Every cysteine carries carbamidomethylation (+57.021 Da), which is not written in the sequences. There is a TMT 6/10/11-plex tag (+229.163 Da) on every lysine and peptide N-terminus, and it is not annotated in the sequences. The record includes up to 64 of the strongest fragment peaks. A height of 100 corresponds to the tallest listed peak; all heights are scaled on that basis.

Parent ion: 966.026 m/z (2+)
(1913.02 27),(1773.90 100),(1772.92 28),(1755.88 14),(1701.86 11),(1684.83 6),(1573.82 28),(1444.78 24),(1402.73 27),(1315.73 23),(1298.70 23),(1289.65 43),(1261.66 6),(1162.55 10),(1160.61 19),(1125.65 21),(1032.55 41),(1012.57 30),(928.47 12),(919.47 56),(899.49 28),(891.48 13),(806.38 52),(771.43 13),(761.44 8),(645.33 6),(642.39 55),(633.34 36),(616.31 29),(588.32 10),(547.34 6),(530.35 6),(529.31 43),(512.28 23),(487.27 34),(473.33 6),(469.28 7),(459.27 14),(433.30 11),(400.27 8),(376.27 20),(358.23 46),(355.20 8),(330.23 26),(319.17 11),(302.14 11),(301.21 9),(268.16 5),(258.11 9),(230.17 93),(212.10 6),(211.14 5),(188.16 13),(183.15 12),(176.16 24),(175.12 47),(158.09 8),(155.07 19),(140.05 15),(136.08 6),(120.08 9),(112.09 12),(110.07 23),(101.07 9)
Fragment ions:
ion	m/z
y1 +R	175.12
y3 +GS	319.17
y5 +PI	529.31
y6 +L	642.39
y7 +E	771.43
y8 +Q	899.49
y9 +I	1012.57
y10 +L	1125.65
y11 +W(kyn)	1315.73
y12 +E	1444.78
y13 +E	1573.82
b1 +Q	358.23
b2 +E	487.27
b3 +E	616.31
b4 +W(kyn)	806.38
b5 +L	919.47
b6 +I	1032.55
b7 +Q	1160.61
b8 +E	1289.65
b9 +L	1402.73
y1-NH3	158.09
y3-NH3	302.14
y5-NH3	512.28
y11-NH3	1298.70
a1	330.23
a2	459.27
a3	588.32
a5	891.48
a8	1261.66
LP-CO internal	183.15
LP internal	211.14
QE internal	258.11
PIG internal	268.16
PIGS internal	355.20
imm(Q)	101.07
imm(R-NH3)	112.09
cleaved tag	230.17
Proposed peptide: QEEW(kyn)LIQELPIGSR
Certainty: 90%
Modifications: oxidation to kynurenine on W4; Formula: C83[13C]4H140N21[15N]O27; Theoretical neutral mass: 1930.0363 Da; Cleavages seen: 11 of 13; Order taken from the database: P10-I11, G12-S13

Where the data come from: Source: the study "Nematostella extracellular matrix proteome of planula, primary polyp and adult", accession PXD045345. Sample origin: Nematostella vectensis. The sample: material: decellularized mesoglea (extracellular matrix). Digestion of the proteins employed trypsin. Instrument for these spectra: Q Exactive.